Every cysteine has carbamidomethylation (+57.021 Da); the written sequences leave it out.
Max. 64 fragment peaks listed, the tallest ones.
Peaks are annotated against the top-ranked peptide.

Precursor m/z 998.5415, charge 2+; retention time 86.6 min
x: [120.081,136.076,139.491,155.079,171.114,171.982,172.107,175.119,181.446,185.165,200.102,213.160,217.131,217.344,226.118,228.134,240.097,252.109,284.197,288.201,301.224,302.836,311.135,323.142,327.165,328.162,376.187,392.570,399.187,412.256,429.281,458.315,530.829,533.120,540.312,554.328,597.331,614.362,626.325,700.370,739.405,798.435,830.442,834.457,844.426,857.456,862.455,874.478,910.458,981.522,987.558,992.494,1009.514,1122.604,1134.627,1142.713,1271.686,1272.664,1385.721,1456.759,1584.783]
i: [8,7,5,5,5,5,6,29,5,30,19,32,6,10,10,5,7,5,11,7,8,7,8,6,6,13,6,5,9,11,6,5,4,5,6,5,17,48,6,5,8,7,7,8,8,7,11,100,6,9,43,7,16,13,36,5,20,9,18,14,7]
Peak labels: 175.12 y1+ +R, 288.20 y2+ +L, 614.36 y5+ +PQT, 874.48 y7+ +PY, 987.56 y8+ +L, 1134.63 y9+ +F, 1271.69 y10+ +H, 1385.72 y11+ +N, 1456.76 y12+ +A, 213.16 b2+ +LV, 284.20 b3+ +A, 412.26 b4+ +Q, 540.31 b5+ +Q, 862.46 b8+ +ANH, 1009.51 b9+ +F, 1122.60 b10+ +L, 597.33 y5-NH3+, 857.46 y7-NH3+, 992.49 b9-NH3+, 185.17 a2+, 834.46 a8+, 981.52 a9+, 171.11 VA internal, 172.11 AQ-CO internal, 200.10 AQ internal, 226.12 PQ internal, 252.11 NH internal, 327.17 PQT internal, 328.16 AQQ internal, 120.08 imm F, 136.08 imm Y
Candidate: LVAQQANHFLPYPQTLR
Est. probability: 0.99
Elemental formula: C92H142N26O24 | Monoisotopic mass: 1995.0690 Da | Backbone bonds with an ion: 12 of 16 | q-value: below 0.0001 | Taxon: Proteus mirabilis

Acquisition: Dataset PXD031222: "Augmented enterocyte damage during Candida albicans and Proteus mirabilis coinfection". Organisms in this study: Candida albicans and Proteus mirabilis HI4320. Sample details: strain: HI4320; medium: KBM cell culture medium; treatment: none (unconditioned medium); time: 5 h. The digest was prepared with trypsin. Source instrument: Q Exactive HF.